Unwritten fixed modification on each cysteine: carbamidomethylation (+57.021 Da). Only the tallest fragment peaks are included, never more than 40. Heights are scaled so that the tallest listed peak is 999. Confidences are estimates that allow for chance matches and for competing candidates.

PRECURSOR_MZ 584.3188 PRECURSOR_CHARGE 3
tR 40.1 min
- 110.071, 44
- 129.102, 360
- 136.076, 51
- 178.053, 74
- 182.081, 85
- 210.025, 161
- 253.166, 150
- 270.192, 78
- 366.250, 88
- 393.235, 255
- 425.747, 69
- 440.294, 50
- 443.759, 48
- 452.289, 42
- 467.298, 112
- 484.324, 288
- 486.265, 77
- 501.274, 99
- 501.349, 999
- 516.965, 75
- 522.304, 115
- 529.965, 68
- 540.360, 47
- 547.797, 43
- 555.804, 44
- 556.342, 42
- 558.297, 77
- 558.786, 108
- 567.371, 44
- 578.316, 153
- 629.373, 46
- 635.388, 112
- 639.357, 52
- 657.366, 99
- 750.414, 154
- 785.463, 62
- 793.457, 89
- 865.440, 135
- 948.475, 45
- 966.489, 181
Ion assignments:
mz,ion
136.08,Imm-Y
182.08,y1
393.24,b7++
443.76,b8++
501.27,b9++
516.97,y13+++
522.30,y4
547.80,y9++
558.30,b5
558.79,b10++
578.32,prec-H2O+++
629.37,a6
635.39,y5
639.36,b6-H2O
657.37,b6
750.41,y6
785.46,b7
865.44,y7
948.48,y8-H2O
966.49,y8
Possible identities:
#1 SDRAKVKTDDIARIY | 0.99
Calculated mass: 1749.9373 Da; Mass error: -1.6 ppm; Matched intensity: 41%; Cleavages seen: 9 of 14; Precursor neutral mass: 1749.935 Da

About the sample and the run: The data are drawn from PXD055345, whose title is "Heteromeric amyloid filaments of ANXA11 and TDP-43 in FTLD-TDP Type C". The biological source of the sample is Homo sapiens. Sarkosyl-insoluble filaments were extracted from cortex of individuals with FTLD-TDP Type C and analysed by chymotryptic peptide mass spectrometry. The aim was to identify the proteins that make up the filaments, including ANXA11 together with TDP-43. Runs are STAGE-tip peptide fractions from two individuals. Experimental condition: material: prefrontal cortex, sarkosyl-insoluble filament extract; clinical group: FTLD-TDP type C; extract: sarkosyl-insoluble, chymotrypsin digest; fraction: 2. Proteins were digested with chymotrypsin. Instrument: Q Exactive Plus, HCD.